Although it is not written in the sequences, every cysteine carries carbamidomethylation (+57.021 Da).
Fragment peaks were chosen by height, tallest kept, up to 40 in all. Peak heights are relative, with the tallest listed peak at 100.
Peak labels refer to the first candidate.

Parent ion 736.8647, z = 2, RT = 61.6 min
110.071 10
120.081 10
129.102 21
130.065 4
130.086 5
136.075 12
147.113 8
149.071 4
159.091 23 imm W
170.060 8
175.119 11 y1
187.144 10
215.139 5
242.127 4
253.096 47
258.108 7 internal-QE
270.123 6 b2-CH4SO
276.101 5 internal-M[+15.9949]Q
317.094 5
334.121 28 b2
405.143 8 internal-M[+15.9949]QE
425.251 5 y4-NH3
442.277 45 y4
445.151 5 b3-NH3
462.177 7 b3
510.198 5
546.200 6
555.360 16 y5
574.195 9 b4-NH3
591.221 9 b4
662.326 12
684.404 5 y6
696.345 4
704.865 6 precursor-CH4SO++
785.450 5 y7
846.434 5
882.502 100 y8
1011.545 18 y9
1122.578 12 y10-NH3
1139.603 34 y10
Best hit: WM[+15.9949]QEPTEIPGLR (very strong)
Modified residues: oxidation on M2
Chemical formula: C65H101N17O20S
Monoisotopic mass: 1471.7130 Da
Error: +1.3 ppm
Bond coverage: 8 of 11
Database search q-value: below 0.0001
Source protein: Chitin-binding type-2 domain-containing protein (100122740, A0A7M7HDI1)
Protein positions: 466-477
Taxon: Nasonia vitripennis
Neutral mass: 1471.715 Da
Stretches of unproven order: W1-M2, P9-L11

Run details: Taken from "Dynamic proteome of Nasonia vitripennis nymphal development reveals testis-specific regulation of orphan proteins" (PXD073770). Sample source (organism): Nasonia vitripennis. enzyme=trypsin. The instrument used was Q Exactive HF.